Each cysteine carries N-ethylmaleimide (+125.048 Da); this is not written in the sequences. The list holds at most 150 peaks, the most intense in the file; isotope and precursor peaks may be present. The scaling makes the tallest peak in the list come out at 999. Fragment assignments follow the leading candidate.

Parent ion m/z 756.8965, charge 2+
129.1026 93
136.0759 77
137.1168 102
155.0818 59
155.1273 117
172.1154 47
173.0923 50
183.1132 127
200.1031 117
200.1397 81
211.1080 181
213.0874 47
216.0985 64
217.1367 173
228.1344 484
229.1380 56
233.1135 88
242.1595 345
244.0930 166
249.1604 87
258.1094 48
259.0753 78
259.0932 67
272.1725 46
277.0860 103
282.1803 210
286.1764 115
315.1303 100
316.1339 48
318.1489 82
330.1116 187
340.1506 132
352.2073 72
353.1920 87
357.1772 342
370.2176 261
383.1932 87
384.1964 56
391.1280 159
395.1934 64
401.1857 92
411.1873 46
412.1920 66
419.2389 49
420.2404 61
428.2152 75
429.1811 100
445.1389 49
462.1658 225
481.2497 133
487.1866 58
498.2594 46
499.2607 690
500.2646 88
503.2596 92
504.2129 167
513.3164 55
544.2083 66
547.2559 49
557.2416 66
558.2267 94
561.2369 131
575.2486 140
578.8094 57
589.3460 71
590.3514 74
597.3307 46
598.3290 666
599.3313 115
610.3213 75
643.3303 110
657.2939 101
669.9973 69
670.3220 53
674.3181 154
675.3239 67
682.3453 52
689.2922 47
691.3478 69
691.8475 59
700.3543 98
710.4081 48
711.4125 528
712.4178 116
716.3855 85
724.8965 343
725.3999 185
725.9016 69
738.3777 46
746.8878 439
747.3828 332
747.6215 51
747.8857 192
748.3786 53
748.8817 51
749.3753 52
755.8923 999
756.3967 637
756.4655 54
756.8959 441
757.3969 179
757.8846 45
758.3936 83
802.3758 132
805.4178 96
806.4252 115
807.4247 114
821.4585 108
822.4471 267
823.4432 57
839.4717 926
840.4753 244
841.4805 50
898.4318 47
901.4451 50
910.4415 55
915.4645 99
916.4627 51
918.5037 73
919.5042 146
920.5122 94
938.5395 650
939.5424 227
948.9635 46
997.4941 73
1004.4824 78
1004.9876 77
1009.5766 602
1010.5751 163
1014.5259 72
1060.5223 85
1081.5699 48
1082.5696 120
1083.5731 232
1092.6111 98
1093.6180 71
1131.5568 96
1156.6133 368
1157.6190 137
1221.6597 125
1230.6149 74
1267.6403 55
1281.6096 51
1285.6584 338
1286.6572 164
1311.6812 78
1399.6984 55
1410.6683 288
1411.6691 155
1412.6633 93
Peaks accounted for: 137.1168 -> y1-H2O; 155.1273 -> y1; 200.1397 -> a2; 211.1080 -> b2-NH3; 216.0985 -> int(QS); 228.1344 -> b2; 229.1380 -> b2 M+1; 242.1595 -> y2; 244.0930 -> int(NE); 258.1094 -> int(EQ); 259.0753 -> int(EM[Oxidation]-H2O); 277.0860 -> int(EM[Oxidation]); 318.1489 -> int(M[Oxidation]AV); 340.1506 -> b3-NH3; 352.2073 -> y3-H2O; 353.1920 -> y3-NH3; 357.1772 -> b3; 370.2176 -> y3; 391.1280 -> int(NEM[Oxidation]); 420.2404 -> y7 2+; 462.1658 -> int(NEM[Oxidation]A); 481.2497 -> y4-H2O; 487.1866 -> b4-NH3; 499.2607 -> y4; 500.2646 -> y4 M+1; 504.2129 -> b4; 547.2559 -> a5; 557.2416 -> b5-H2O; 558.2267 -> b5-NH3; 575.2486 -> b5; 578.8094 -> y10 2+; 598.3290 -> y5; 599.3313 -> y5 M+1; 610.3213 -> b6-CH4SO; 643.3303 -> y11 2+; 657.2939 -> b6-NH3; 674.3181 -> b6; 675.3239 -> b6 M+1; 691.3478 -> y12-H2O 2+; 691.8475 -> y12-H2O 2+ M+1; 700.3543 -> y12 2+; 711.4125 -> y6; 712.4178 -> y6 M+1; 724.8965 -> precursor-CH4SO 2+; 725.3999 -> precursor-CH4SO 2+ M+1; 725.9016 -> precursor-CH4SO 2+ M+2; 738.3777 -> b7-CH4SO; 756.8959 -> precursor 2+; 757.3969 -> precursor 2+ M+1; 802.3758 -> b7; 821.4585 -> y7-H2O; 822.4471 -> y7-NH3; 823.4432 -> y7-NH3 M+1; 839.4717 -> y7; 840.4753 -> y7 M+1; 841.4805 -> y7 M+2; 898.4318 -> b8-NH3; 915.4645 -> b8; 916.4627 -> b8 M+1; 938.5395 -> y8; 939.5424 -> y8 M+1; 997.4941 -> b9-NH3; 1009.5766 -> y9; 1010.5751 -> y9 M+1; 1014.5259 -> b9; 1092.6111 -> y10-CH4SO; 1093.6180 -> y10-CH4SO M+1; 1156.6133 -> y10; 1157.6190 -> y10 M+1; 1221.6597 -> y11-CH4SO; 1267.6403 -> y11-H2O; 1285.6584 -> y11; 1286.6572 -> y11 M+1; 1399.6984 -> y12
Suggested sequence: INEM[Oxidation]AVQIVEQSK[Label:13C(6)15N(2)]
Chance of being right: 99%
PTMs: oxidation on M4 and a heavy SILAC label on K13
Formula: C57[13C]6H109N15[15N]2O23S
Theoretical neutral mass: 1511.7745 Da
Mass error: +2.6 ppm
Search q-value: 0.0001
Source protein: T-complex protein 1 subunit eta (CCT7, Q9VHL2)
Residues: 135-147
Protein's organism: Drosophila melanogaster
Observed mass: 1511.778 Da
Residues whose order the peaks leave open: none

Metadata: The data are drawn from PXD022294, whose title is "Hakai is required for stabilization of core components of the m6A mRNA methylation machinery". Taxon: Drosophila melanogaster. Recorded for this sample: strain: S2R+; material: cells; silac mix: Hakai knockdown (heavy) vs lacZ control knockdown (light), forward. Proteins were digested with trypsin. The instrument in this experiment was Q Exactive Plus; ions were fragmented by HCD.